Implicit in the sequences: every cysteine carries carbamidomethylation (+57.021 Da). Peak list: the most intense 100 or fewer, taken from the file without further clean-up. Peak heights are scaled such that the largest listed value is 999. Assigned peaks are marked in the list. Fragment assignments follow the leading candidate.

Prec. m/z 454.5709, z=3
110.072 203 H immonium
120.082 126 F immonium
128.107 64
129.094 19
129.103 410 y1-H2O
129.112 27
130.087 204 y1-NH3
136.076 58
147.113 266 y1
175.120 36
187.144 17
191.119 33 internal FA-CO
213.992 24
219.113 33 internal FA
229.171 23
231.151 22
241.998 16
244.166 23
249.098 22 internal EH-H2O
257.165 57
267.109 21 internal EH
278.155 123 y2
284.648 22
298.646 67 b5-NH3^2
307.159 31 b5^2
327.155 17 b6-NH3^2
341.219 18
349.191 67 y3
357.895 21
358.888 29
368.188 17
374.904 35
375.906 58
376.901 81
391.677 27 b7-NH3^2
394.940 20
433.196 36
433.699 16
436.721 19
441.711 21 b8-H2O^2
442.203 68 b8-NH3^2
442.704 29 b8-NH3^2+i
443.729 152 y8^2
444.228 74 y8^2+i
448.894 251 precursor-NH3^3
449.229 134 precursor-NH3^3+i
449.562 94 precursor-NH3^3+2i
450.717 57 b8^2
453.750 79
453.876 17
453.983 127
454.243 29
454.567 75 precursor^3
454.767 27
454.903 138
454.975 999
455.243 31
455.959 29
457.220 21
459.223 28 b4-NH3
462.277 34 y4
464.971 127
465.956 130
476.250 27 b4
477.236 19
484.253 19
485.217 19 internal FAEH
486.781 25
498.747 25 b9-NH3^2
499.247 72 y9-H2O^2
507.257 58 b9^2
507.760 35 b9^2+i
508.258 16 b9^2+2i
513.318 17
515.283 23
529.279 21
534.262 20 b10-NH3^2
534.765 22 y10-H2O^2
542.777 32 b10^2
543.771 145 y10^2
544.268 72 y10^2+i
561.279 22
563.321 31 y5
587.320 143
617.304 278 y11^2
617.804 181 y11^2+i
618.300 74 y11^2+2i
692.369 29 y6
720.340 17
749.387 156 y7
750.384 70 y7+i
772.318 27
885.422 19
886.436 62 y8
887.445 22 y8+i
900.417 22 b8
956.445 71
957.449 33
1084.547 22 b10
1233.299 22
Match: KFAEHGETLAMK (prob. 0.99)
Chemical formula: C60H96N16O18S | Calculated mass: 1360.6809 Da | Explained intensity: 58% | Backbone bonds with an ion: 10 of 11 | Observed mass: 1360.691 Da

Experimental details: The material is from Homo sapiens. Ion dissociation was performed by HCD.